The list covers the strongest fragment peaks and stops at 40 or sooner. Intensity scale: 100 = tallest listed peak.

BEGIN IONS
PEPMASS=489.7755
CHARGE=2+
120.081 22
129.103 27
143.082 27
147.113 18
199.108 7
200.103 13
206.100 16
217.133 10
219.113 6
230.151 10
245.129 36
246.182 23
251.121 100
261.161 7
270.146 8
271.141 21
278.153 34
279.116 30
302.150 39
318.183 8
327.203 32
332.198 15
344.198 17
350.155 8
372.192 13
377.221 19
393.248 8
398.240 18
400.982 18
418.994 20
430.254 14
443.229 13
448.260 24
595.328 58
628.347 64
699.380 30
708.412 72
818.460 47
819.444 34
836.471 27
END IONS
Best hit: AAQLFAVMK
Match confidence: high, 99%
Close rivals: n/a
Modified residues: none; Chemical formula: C45H75N11O11S; Calculated monoisotopic mass: 977.5368 Da; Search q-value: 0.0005; Order taken from the database: none
Marked peaks: 120.081 immonium F | 129.103 y1-18 | 143.082 b2 | 147.113 y1 | 271.141 b3 | 278.153 y2 | 318.183 int FAV | 332.198 int LFA | 377.221 y3 | 448.260 y4 | 595.328 y5 | 708.412 y6 | 819.444 y7-17 | 836.471 y7

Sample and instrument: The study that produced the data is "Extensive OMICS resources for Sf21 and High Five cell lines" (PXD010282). The study covers Spodoptera frugiperda and Trichoplusia ni. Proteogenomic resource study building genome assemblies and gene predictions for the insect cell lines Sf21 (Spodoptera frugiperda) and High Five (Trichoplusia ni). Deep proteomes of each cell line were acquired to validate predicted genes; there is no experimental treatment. Conditions of this sample: strain: High Five; material: cells; extract: tryptic peptides, high pH reversed-phase prefractionated; method: MaxQuant Andromeda peak list, HCD FTMS. Enzymatic digestion was performed using trypsin. Fragment peaks have been charge-reduced to 1+ wherever their charge could be determined.